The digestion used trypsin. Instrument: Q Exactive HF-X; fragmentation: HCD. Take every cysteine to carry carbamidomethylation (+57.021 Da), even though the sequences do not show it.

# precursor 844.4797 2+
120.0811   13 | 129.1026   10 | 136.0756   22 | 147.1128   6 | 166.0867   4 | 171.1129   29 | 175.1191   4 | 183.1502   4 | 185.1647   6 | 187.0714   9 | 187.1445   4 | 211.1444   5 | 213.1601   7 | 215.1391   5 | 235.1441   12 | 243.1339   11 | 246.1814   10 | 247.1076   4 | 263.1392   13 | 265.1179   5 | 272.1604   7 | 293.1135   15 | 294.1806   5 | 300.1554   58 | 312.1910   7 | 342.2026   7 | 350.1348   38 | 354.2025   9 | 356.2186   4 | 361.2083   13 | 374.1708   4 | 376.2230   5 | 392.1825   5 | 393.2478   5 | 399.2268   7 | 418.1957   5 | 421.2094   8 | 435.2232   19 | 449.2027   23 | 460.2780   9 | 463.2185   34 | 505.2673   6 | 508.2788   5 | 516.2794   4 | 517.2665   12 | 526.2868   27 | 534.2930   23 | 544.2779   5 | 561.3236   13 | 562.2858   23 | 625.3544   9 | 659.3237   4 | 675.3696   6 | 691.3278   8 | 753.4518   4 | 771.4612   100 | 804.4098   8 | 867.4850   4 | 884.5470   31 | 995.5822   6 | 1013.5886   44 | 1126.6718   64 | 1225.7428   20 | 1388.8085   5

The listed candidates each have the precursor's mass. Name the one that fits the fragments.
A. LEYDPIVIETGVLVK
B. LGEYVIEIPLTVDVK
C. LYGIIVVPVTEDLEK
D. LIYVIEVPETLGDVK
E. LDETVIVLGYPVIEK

B fits best. b and y ion matches: 3 for A, 17 for B, 1 for C, 3 for D and 1 for E.

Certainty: 99%
Peak identities:
- y1, 147.1128
- y2, 246.1814
- y3, 361.2083
- y4, 460.2780
- y5, 561.3236
- y7, 771.4612
- y8, 884.5470
- y9, 1013.5886
- y10, 1126.6718
- y11, 1225.7428
- y12, 1388.8085
- b2, 171.1129
- b3, 300.1554
- b4, 463.2185
- b5, 562.2858
- b6, 675.3696
- b7, 804.4098
- y1-H2O, 129.1026
- y7-H2O, 753.4518
- y9-H2O, 995.5822
- b5-H2O, 544.2779
- a3, 272.1604
- a4, 435.2232
- a5, 534.2930
- int(IP-CO), 183.1502
- int(VI-CO), 185.1647
- int(GE), 187.0714
- int(LT-CO), 187.1445
- int(IP), 211.1444
- int(VI), 213.1601
- int(LT), 215.1391
- int(YV-CO), 235.1441
- int(IE), 243.1339
- int(YV), 263.1392
- int(EY-CO), 265.1179
- int(EY), 293.1135
- int(PLT-H2O), 294.1806
- int(PLT), 312.1910
- int(VIE), 342.2026
- int(GEY), 350.1348
- int(IEI), 356.2186
- int(EYV-H2O), 374.1708
- int(YVI), 376.2230
- int(EYV), 392.1825
- int(GEYV), 449.2027
- int(EYVI), 505.2673
- int(PLTVD), 526.2868
- int(PLTVDV), 625.3544
- imm Y, 136.0756